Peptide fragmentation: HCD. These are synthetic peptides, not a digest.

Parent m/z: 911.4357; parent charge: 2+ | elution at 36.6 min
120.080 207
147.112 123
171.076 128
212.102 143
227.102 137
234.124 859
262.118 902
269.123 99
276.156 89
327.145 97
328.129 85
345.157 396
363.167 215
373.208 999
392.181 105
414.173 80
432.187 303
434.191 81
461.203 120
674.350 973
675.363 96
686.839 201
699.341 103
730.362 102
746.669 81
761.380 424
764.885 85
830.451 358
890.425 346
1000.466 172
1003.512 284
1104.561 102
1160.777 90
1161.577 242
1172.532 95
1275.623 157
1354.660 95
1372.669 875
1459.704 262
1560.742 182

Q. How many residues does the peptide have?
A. 17 residues long.

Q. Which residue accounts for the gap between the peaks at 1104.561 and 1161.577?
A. The residue matching the gap of 57.016 is glycine (G), residue mass 57.021.

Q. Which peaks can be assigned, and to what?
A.
m/z 120.080: Imm-F
m/z 147.112: y(1)
m/z 212.102: internal PN
m/z 227.102: internal PE
m/z 234.124: a(2)
m/z 262.118: b(2)
m/z 269.123: internal PNG
m/z 276.156: y(2)
m/z 345.157: b(3)-H2O
m/z 363.167: b(3)
m/z 373.208: y(3)
m/z 432.187: b(4)-H2O
m/z 674.350: y(6)
m/z 686.839: y(13)++
m/z 730.362: y(14)++
m/z 761.380: y(7)
m/z 890.425: y(8)
m/z 1003.512: y(9)
m/z 1104.561: y(10)
m/z 1161.577: y(11)
m/z 1275.623: y(12)
m/z 1354.660: y(13)-H2O
m/z 1372.669: y(13)
m/z 1459.704: y(14)
m/z 1560.742: y(15)

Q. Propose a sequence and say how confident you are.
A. {"NFTSPNGTIESPGFPEK": "99%"}

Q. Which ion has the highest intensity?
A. The annotation at m/z 373.208 is y(3), which stands for the last 3 residues (PEK), charge 1+.

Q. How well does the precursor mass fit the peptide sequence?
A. A theoretical m/z of 911.4363 puts the error at -0.7 ppm.

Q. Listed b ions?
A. b2 and b3.